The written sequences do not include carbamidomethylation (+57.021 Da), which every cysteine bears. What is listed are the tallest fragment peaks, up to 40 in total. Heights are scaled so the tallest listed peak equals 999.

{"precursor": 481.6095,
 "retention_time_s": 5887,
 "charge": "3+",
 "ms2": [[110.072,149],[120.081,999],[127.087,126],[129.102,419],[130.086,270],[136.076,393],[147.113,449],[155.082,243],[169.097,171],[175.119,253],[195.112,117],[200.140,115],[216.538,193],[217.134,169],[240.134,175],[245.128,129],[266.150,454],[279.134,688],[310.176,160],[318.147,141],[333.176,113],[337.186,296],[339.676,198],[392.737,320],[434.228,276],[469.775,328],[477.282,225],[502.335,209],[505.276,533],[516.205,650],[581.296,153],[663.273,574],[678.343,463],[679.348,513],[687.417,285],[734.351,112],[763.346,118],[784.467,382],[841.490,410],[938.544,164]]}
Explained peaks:
  175.119 y1
  502.335 y4
  687.417 y6
  784.467 y7
  392.737 y7++
  841.490 y8
  938.544 y9
  469.775 y9++
  169.097 b2
  240.134 b3
  337.186 b4
  505.276 b6
  477.282 a6
  266.150 internal APP
Shortlist:
1. PAAPPAPGPGQLTLR | confident
Modified residues: none
Formula: C65H107N19O18
Theoretical neutral mass: 1441.8041 Da
Bond coverage: 9 of 14
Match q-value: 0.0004
From protein: Synaptic vesicle membrane protein VAT-1 homolog (VAT1, Q99536)
Position in protein: 68-82

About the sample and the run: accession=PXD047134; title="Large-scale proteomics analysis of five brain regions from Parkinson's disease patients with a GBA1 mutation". Source organism: Homo sapiens. Recorded for this sample: material: brain tissue; clinical group: control. The digest was prepared with trypsin. Acquisition details: instrument Q Exactive HF, fragmentation HCD.